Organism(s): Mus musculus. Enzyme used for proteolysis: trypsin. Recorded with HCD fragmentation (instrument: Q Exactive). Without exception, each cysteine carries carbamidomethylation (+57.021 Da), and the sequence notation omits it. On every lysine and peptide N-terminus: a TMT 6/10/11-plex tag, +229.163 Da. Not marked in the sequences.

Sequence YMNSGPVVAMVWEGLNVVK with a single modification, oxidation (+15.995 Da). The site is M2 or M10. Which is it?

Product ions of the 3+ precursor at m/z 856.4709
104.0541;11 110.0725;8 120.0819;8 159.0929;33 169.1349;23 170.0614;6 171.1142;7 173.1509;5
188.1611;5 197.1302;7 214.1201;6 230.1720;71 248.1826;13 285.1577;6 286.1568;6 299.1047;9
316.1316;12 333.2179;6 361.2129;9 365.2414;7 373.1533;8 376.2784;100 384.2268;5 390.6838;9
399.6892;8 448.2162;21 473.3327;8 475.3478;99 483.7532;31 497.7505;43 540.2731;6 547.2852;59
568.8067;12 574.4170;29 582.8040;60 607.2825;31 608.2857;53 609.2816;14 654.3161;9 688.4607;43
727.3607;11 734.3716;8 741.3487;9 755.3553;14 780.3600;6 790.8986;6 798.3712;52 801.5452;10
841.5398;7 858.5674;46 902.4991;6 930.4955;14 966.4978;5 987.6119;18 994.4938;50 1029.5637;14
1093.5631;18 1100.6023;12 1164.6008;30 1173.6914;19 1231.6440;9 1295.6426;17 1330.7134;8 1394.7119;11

The ion evidence from b5 at 798.3712, b7 at 994.4938 and b9 at 1164.6008 matches a modified M2 and not a modification on M10. Site = M2; peptide = YM[+15.9949]NSGPVVAMVWEGLNVVK.

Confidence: fairly confident, 90%
Peak labels:
m/z 104.0541: Imm-M
m/z 159.0929: Imm-W
m/z 169.1349: internal PV-CO
m/z 171.1142: internal VA
m/z 197.1302: internal PV
m/z 214.1201: internal NV
m/z 230.1720: intact tag
m/z 285.1577: internal GLN
m/z 286.1568: internal VW
m/z 316.1316: internal WE
m/z 365.2414: a1
m/z 373.1533: internal WEG
m/z 376.2784: y1
m/z 384.2268: internal GLNV
m/z 475.3478: y2
m/z 540.2731: b2
m/z 574.4170: y3
m/z 654.3161: b3
m/z 688.4607: y4
m/z 734.3716: b5-CH4SO
m/z 741.3487: b4
m/z 780.3600: b5-H2O
m/z 798.3712: b5
m/z 801.5452: y5
m/z 841.5398: y6-NH3
m/z 858.5674: y6
m/z 930.4955: b7-CH4SO
m/z 966.4978: a7
m/z 987.6119: y7
m/z 994.4938: b7
m/z 1029.5637: b8-CH4SO
m/z 1093.5631: b8
m/z 1100.6023: b9-CH4SO
m/z 1164.6008: b9
m/z 1173.6914: y8
m/z 1231.6440: b10-CH4SO
m/z 1295.6426: b10
m/z 1330.7134: b11-CH4SO
m/z 1394.7119: b11